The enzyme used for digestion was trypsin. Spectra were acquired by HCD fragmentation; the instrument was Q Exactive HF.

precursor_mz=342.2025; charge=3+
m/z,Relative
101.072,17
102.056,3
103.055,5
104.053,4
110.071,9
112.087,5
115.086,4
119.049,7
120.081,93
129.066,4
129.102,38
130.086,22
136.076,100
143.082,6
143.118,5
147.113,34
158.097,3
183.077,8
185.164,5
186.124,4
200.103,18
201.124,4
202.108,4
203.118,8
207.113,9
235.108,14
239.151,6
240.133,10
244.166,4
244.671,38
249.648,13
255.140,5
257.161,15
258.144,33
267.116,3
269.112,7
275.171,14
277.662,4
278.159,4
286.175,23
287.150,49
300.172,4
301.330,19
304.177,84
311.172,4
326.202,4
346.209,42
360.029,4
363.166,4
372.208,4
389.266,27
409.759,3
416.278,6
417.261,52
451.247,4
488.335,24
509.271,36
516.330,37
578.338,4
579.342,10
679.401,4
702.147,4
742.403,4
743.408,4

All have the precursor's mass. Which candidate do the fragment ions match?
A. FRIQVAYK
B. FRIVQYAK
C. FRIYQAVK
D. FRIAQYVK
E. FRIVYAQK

Which one? E, FRIVYAQK.

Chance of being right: 99%
Identified fragments:
- imm Q, 101.072
- imm R-NH3, 112.087
- imm F, 120.081
- y1-H2O+, 129.102
- y1-NH3+, 130.086
- imm Y, 136.076
- y1+, 147.113
- AQ internal, 200.103
- YA-CO internal, 207.113
- YA internal, 235.108
- y4++, 255.140
- y2-H2O+, 257.161
- y2-NH3+, 258.144
- y2+, 275.171
- b2-NH3+, 287.150
- b2+, 304.177
- y3+, 346.209
- YAQ internal, 363.166
- a3+, 389.266
- b3+, 417.261
- a4+, 488.335
- y4+, 509.271
- b4+, 516.330